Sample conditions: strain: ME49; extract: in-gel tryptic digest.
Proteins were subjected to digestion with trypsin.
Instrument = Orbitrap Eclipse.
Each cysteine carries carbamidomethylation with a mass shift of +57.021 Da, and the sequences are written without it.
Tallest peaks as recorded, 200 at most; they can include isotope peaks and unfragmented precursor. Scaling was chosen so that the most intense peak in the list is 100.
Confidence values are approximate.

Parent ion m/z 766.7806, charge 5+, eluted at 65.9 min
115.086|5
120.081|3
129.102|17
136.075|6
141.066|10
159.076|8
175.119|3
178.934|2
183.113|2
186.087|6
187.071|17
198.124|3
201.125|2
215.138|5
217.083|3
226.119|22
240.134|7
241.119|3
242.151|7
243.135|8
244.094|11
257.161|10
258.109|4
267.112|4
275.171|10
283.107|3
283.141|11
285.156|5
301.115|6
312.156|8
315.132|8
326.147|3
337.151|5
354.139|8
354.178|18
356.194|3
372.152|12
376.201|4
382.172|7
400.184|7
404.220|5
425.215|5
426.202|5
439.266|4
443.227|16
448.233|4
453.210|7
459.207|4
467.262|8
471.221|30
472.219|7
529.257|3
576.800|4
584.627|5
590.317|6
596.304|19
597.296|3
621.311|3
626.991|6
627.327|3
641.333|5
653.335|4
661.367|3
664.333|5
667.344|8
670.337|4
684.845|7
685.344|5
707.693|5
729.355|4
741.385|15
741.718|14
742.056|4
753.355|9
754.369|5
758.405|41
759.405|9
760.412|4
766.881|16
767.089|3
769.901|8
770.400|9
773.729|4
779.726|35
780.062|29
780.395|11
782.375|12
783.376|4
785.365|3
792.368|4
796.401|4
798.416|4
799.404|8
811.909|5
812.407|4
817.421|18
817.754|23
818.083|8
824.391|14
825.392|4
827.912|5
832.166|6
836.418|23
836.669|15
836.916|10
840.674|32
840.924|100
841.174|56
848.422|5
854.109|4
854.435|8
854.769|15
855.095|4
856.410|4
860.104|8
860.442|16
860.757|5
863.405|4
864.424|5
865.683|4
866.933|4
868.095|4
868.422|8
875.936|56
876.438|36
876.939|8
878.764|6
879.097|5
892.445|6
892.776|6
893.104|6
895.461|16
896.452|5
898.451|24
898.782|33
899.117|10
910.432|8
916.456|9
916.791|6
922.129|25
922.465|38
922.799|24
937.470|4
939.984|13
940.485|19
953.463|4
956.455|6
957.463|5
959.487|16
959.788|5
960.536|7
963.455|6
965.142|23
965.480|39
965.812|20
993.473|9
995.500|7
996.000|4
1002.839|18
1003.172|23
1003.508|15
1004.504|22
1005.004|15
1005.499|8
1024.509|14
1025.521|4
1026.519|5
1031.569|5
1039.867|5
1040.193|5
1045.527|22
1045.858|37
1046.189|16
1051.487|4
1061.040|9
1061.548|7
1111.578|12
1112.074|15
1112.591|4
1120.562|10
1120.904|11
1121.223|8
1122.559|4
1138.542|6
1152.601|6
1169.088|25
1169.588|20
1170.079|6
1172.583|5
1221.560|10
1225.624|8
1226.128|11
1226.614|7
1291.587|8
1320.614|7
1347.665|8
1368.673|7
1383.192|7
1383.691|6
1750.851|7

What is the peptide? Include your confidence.
ADAGGVPQGALEADQLDTLEKPDAVSEKEHPASVEGAK
Est. probability: 0.99
Competing matches: -

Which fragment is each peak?
y(3) 275.171; y(4) 404.220; y(6) 590.317; y(8) 758.405; y(9) 895.461; y(9)++ 448.233; y(10) 1024.509; y(11) 1152.601; y(11)++ 576.800; y(12)++ 641.333; y(13) 1368.673; y(13)++ 684.845; y(15)++ 769.901; y(17) 1750.851; y(17)++ 875.936; y(18)++ 939.984; y(18)+++ 626.991; y(19)++ 1004.504; y(20)++ 1061.040; y(20)+++ 707.693; y(21)++ 1111.578; y(21)+++ 741.385; y(22)++ 1169.088; y(22)+++ 779.726; y(23)++ 1225.624; y(23)+++ 817.421; y(24)+++ 860.104; y(25)+++ 898.451; y(26)+++ 922.129; y(27)+++ 965.142; y(28)+++ 1002.839; y(29)+++ 1026.519; y(30)+++ 1045.527; y(32)+++ 1120.562; y(34)+++ 1172.583; b(2) 187.071; b(3) 258.109; b(4) 315.132; b(5) 372.152; b(6) 471.221; b(9) 753.355; b(10) 824.391; b(11) 937.470; y(1)-H2O 129.102; y(2)-NH3 201.125; y(3)-H2O 257.161; y(17)-H2O++ 866.933; y(19)-H2O++ 995.500; b(5)-H2O 354.139; b(6)-H2O 453.210; a(2) 159.076; a(6) 443.227; a(10) 796.401; internal QG 186.087; internal PQ-CO 198.124; internal TL 215.138; internal DT 217.083; internal PQ 226.119; internal QL 242.151; internal LE 243.135; internal DQ 244.094; internal EH 267.112; internal PQG 283.141; internal AGGV 285.156; internal DAGG 301.115; internal PQGA 354.178; internal DTLE 459.207; internal PQGAL 467.262; internal PQGALE 596.304; y(18)+++ iso1 627.327; y(13)++ iso1 685.344; y(21)+++ iso1 741.718; y(21)+++ iso2 742.056; y(8) iso1 759.405; y(8) iso2 760.412; y(15)++ iso1 770.400; y(22)+++ iso1 780.062; y(22)+++ iso2 780.395; y(23)+++ iso1 817.754; y(23)+++ iso2 818.083; b(10) iso1 825.392; y(24)+++ iso1 860.442; y(17)++ iso1 876.438; y(17)++ iso2 876.939; y(25)+++ iso1 898.782; y(25)+++ iso2 899.117; y(26)+++ iso1 922.465; y(26)+++ iso2 922.799; y(18)++ iso1 940.485; y(27)+++ iso1 965.480; y(27)+++ iso2 965.812; y(19)-H2O++ iso1 996.000; y(28)+++ iso1 1003.172; y(28)+++ iso2 1003.508; y(19)++ iso1 1005.004; y(19)++ iso2 1005.499; y(30)+++ iso1 1045.858; y(30)+++ iso2 1046.189; y(20)++ iso1 1061.548; y(21)++ iso1 1112.074; y(32)+++ iso1 1120.904; y(22)++ iso1 1169.588; y(23)++ iso1 1226.128

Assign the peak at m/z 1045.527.
The peak at m/z 1045.527 comes from y(30)+++, that is, the last 30 residues (GALEADQLDTLEKPDAVSEKEHPASVEGAK), charge 3+.

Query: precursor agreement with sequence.
Expected m/z 766.7804; deviation +0.3 ppm.

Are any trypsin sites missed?
Count: 1. Location: after K28.